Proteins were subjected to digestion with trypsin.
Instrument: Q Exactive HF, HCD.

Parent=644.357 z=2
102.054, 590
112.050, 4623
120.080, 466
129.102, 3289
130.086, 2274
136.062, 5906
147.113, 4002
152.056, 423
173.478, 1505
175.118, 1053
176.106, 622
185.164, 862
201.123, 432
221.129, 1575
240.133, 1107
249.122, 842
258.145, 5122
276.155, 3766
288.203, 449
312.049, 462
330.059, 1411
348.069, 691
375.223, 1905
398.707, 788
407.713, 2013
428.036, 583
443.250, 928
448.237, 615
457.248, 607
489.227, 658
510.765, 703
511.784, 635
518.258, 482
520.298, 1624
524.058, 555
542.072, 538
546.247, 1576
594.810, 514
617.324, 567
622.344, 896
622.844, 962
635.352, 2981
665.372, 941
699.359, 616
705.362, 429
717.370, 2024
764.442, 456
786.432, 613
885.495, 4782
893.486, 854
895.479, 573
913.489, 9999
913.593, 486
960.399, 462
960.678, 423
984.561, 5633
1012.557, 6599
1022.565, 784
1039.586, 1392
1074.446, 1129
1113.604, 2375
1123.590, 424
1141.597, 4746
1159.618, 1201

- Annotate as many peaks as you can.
  102.05 imm E, 120.08 imm F, 129.10 y1-H2O+, 130.09 y1-NH3+, 147.11 y1+, 221.13 a2+, 249.12 b2+, 258.15 y2-H2O+, 276.16 y2+, 375.22 y3+, 398.71 b8-H2O++, 407.71 b8++, 448.24 b9-H2O++, 457.25 b9++, 511.78 y10-NH3++, 520.30 y10++, 635.35 parent-H2O++, 699.36 b7-H2O+, 717.37 b7+, 786.43 y8+, 885.50 a9+, 895.48 b9-H2O+, 913.49 b9+, 984.56 a10+, 1012.56 b10+, 1022.57 y10-NH3+, 1039.59 y10+, 1113.60 a11+, 1123.59 b11-H2O+, 1141.60 b11+

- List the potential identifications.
  FTPRAGSPVVEK (99%)

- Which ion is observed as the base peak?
  m/z 913.489: b9+, the first 9 residues (FTPRAGSPV), charge 1+.

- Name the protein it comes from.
  Large ribosomal subunit protein uL22 (rplV, T0D2Q6), residues 41 to 52.